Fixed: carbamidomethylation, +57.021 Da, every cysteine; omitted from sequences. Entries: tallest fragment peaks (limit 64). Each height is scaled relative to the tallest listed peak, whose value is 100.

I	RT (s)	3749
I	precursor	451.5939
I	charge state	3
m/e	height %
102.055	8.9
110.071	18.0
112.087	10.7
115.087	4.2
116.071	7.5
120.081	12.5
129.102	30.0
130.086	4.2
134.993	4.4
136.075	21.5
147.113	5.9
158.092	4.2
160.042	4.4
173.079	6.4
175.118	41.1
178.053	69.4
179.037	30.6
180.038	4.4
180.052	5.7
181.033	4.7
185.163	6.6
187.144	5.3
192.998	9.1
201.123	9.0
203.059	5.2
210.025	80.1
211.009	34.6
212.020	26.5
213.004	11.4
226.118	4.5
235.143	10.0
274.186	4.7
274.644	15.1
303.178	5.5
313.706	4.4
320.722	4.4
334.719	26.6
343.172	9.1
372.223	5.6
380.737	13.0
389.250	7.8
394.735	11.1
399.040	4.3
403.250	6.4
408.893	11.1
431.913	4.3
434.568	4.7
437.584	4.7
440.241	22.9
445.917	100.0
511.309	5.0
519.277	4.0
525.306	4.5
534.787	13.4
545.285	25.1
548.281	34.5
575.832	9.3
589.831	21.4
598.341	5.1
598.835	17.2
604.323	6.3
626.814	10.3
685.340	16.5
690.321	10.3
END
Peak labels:
| m/z | ion |
|---|---|
| 175.12 | y1 +R |
| 226.12 | y3(2+) +FE |
| 548.28 | y4 +P |
| 274.64 | y4(2+) |
| 685.34 | y5 +H |
| 343.17 | y5(2+) |
| 534.79 | y8(2+) +VQR |
| 408.89 | y9(3+) +R |
| 334.72 | b5(2+) |
| 403.25 | b6(2+) +H |
| 525.31 | b8(2+) +PF |
| 589.83 | b9(2+) +E |
| 158.09 | y1-NH3 |
| 604.32 | y9-NH3(2+) |
| 394.74 | b6-NH3(2+) |
| 445.92 | precursor-NH3(3+) |
| 519.28 | QRHP internal |
| 102.06 | imm E |
| 110.07 | imm H |
| 112.09 | imm R-NH3 |
| 120.08 | imm F |
Rank 1: KRVQRHPFER
Posterior probability: 99%
Next best: -
Modified residues: none; Theoretical neutral mass: 1351.7585 Da; Error: +1.0 ppm; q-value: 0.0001; Measured neutral mass: 1351.760 Da; Residues whose order the peaks leave open: V3-R5

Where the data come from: The study covers Homo sapiens and Mus musculus. The sample was digested using trypsin. The experiment used Q Exactive as its mass spectrometer.